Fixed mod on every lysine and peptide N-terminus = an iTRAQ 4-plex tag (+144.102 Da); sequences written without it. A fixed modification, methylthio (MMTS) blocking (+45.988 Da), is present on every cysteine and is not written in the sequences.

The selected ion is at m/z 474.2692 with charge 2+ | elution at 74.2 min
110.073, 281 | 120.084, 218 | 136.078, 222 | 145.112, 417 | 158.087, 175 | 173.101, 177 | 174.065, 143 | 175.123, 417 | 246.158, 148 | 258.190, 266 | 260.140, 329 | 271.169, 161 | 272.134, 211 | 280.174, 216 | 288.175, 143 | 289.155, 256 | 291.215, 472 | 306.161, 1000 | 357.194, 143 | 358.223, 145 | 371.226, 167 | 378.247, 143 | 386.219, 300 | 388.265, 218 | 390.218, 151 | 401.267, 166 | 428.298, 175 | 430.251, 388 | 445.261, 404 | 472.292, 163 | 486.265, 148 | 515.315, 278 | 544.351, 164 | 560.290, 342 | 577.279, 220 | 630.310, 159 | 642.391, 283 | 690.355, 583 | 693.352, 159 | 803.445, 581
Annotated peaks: [(258.190, "b1"), (306.161, "y2"), (428.298, "b3"), (577.279, "y5"), (642.391, "b5"), (690.355, "y6")]
Candidate peptides:
1. LLGVDMR (highly likely, 95%)
Formula: C38[13C]3H74N11[15N]O11S
Theoretical neutral mass: 946.5392 Da
Precursor mass error: -16.2 ppm
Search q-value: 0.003
Neutral mass: 946.524 Da

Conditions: Sample source (organism): Acidithiobacillus ferrooxidans ATCC 53993. The sample: strain: ATCC 53993; material: cells; itraq mix: control (114), adapted to 100 mM CdSO4 (115), 60 min shock in 75 mM CdSO4 (116). The protein sample was treated with trypsin for digestion. Instrument = TripleTOF 5600.